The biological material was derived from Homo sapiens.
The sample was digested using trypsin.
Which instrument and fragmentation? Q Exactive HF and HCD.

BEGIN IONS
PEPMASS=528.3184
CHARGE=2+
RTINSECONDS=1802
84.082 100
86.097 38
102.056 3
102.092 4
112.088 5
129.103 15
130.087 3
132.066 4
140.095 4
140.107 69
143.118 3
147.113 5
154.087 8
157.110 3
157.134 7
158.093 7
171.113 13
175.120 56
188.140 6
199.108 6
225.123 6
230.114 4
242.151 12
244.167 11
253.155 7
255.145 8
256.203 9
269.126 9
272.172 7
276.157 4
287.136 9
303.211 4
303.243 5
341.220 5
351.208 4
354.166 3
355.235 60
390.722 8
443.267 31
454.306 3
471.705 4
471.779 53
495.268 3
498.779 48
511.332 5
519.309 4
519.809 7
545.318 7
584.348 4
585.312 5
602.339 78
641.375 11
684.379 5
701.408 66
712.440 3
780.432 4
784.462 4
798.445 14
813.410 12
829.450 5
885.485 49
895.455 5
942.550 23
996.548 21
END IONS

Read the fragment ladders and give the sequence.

Charge 2+ and m/z 528.3184 put the neutral mass of the precursor at 1054.622 Da.

The y series goes from the C-terminus, and its starting value is water plus a proton (19.018):
y1 175.120: +156.102 = R
y(n) 545.318: +370.198 = a stretch that the mass alone does not identify
y(n) 602.339: +57.021 = G
y(n) 701.408: +99.069 = V
y(n) 942.550: +241.142 = possibly L/I + Q (order not shown)
Intact peptide (MH+) less the final y ion: 113.08 = L/I

b series, read from the N-terminus, starting from a proton (1.007):
b2 171.113: +170.106 = possibly A + V, or G + L/I (order not shown)
b(n) 355.235: +184.122 = possibly A + L/I (order not shown)
b(n) 454.306: +99.071 = V

Given the precursor mass, the b ion at 171.113 and the y ion at 942.550 break bonds that are 57.03 apart: G

From these steps alone: LG[184.122 Da]VG[370.198 Da]R. L stands for leucine or isoleucine, which have the same mass.

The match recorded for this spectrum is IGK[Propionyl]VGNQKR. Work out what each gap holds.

184.122 Da is K[Propionyl], whose residues add up to 184.121.
370.198 Da is NQK, whose residues add up to 370.196.
The peptide's calculated mass is 1054.625 Da.

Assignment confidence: 90%
Fragment ions:
- y1, 175.120
- y4, 545.318
- y5, 602.339
- y6, 701.408
- y6^2, 351.208
- y7^2, 443.267
- y8, 942.550
- y8^2, 471.779
- b2, 171.113
- b3, 355.235
- b4, 454.306
- y1-H2O, 157.110
- y1-NH3, 158.093
- y5-NH3, 585.312
- y6-NH3, 684.379
- a2, 143.118
- precursor-NH3^2, 519.809
- internal GK[Propionyl], 242.151
- internal GK[Propionyl]V, 341.220
- immonium K-NH3, 84.082
- immonium L/I, 86.097
- immonium R-NH3, 112.088